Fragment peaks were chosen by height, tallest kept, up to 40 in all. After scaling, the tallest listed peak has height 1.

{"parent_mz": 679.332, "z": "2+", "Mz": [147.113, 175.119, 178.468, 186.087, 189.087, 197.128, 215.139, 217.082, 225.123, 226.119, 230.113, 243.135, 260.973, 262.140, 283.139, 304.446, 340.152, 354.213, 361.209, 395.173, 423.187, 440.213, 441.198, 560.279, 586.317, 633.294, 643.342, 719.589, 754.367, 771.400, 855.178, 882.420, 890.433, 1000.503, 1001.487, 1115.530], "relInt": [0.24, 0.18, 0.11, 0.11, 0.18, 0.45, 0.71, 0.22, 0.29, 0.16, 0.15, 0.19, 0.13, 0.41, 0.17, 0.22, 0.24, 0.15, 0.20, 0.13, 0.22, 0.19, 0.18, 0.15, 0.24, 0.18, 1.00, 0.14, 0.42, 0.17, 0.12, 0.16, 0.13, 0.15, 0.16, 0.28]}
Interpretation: ELDTQQGPQVDK
Probability: 0.99
Not ruled out: none
Formula: C56H92N16O23
Monoisotopic mass: 1356.6521 Da
Explained intensity: 71%
Backbone bonds with an ion: 8 of 11
Source protein: Aldehyde dehydrogenase X, mitochondrial (ALDH1B1, P30837)
Position in protein: 353-364
Peptide ends: one end was not made by the enzyme
Stretches of unproven order: E1-L2, T4-Q5, P8-Q9
Assignments: y6+ (643.342) | a2+ (215.139) | y7-NH3+ (754.367) | y2+ (262.140) | b2-H2O+ (225.123) | y10+ (1115.530) | y5+ (586.317) | b3-H2O+ (340.152) | y1+ (147.113) | DT internal (217.082) | y3+ (361.209) | PQVD internal (440.213) | b2+ (243.135) | b4-H2O+ (441.198) | DT-CO internal (189.087) | y7+ (771.400) | QGP internal (283.139) | y8-NH3+ (882.420) | PQ internal (226.119) | TQ internal (230.113) | y9+ (1000.503) | QG internal (186.087)

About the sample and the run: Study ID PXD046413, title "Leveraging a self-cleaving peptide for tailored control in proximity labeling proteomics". Species sampled: Homo sapiens. Sample conditions: material: cells; extract: streptavidin pull-down of biotinylated proteins. Protein cleavage by trypsin. Analysis was carried out on Q Exactive HF. Multiply charged fragments may be listed at their singly charged m/z, since the data were charge-deconvoluted.